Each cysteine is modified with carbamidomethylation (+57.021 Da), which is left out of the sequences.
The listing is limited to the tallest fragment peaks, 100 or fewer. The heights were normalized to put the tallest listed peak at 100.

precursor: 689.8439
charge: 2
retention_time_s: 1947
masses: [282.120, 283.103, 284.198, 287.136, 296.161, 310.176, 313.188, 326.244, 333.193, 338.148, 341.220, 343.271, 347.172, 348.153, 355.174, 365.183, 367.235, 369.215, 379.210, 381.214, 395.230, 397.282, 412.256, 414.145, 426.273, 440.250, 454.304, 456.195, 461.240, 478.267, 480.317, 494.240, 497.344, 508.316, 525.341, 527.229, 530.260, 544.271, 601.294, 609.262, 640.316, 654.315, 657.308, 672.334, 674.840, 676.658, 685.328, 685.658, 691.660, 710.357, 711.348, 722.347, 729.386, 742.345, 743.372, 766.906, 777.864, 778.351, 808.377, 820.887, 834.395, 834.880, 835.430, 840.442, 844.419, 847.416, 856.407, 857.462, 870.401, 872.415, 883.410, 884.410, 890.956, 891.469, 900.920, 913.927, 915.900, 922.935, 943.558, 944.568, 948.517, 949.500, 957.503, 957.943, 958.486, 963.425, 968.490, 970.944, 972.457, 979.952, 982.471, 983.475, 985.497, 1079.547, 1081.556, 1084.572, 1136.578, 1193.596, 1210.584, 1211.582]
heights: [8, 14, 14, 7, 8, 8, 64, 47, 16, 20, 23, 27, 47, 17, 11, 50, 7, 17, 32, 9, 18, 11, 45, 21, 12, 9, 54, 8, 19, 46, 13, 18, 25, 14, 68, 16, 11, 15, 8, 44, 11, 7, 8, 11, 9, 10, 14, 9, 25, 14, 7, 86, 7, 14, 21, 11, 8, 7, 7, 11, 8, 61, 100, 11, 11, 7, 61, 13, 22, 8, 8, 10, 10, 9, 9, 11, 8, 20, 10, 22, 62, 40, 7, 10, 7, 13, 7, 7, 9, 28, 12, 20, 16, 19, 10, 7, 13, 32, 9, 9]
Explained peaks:
- 379.210: y3 +FGR
- 494.240: y4 +D
- 609.262: y5 +D
- 722.347: y6 +I
- 835.430: y7 +L
- 948.517: y8 +L
- 1079.547: y9 +M
- 1136.578: y10 +G
- 1193.596: y11 +G
- 282.120: b4-H2O
- 283.103: b4-NH3
- 414.145: b5-NH3
- 527.229: b6-NH3
- 640.316: b7-NH3
- 982.471: b10-H2O
Peptide: ANGGMLLIDDFGR
Estimated confidence: near certain
Close rivals: nothing close
Mods: none
Formula: C59H95N17O19S
Calculated monoisotopic mass: 1377.6711 Da
Share of listed intensity explained: 25%
Cleavages seen: 9 of 12
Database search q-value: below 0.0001
From protein: ATPase AAA-type core domain-containing protein (MXAN_2986, Q1D828)
Neutral mass: 1377.673 Da
Looks chimeric with: TGGATFLAYDLIDKAPEER (3+), giving b4 287.136, y4 530.260, y5 601.294, y6 729.386, y7 844.419, y8 957.503

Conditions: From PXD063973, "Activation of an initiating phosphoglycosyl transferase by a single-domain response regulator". Taxon: Myxococcus xanthus DK 1622. The sample: strain: DK1622 background; material: cells. Digestion was done with trypsin. Precursors were fragmented using HCD; instrument: Orbitrap Exploris 480.